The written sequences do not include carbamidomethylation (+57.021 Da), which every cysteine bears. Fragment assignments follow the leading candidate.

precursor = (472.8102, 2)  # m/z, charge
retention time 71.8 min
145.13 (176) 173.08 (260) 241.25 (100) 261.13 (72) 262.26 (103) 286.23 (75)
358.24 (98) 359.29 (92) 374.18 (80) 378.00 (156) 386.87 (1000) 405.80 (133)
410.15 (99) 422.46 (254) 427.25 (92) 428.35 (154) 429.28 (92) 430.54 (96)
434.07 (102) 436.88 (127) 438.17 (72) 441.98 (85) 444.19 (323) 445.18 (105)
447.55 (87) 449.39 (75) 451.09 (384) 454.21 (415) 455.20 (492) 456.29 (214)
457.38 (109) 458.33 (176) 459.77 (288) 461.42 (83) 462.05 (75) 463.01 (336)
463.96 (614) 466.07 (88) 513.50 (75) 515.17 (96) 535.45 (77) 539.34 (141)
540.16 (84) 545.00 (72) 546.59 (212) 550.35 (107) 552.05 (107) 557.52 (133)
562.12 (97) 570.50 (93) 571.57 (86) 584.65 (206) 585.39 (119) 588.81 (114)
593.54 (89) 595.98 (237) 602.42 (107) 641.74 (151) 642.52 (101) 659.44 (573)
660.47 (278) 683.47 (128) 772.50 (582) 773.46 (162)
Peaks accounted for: 145.13 (a(2)), 173.08 (b(2)), 286.23 (b(3)), 386.87 (y(7)^2), 422.46 (y(8)^2), 444.19 (b(5)), 445.18 (b(5) iso1), 463.96 (parent-H2O^2), 539.34 (b(6)-H2O), 602.42 (y(5)), 659.44 (y(6)), 660.47 (y(6) iso1), 772.50 (y(7)), 773.46 (y(7) iso1)
Candidate sequences:
#1 TALGTILKK, 99%
Mods: none
Error: -0.8 ppm
Cleavages seen: 5 of 8
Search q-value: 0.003
Protein match: Myoglobin (Mb, P04247)
Location: 71-79
Organism: Mus musculus
Observed mass: 943.606 Da
Peptide ends: one end was not made by the enzyme
Order not shown by the fragments: I6-K9

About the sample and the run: Derived from Mus musculus. Protease: trypsin. Run on LTQ Orbitrap Elite, fragmented with CID. Expect fragment mass errors of up to 0.5 m/z.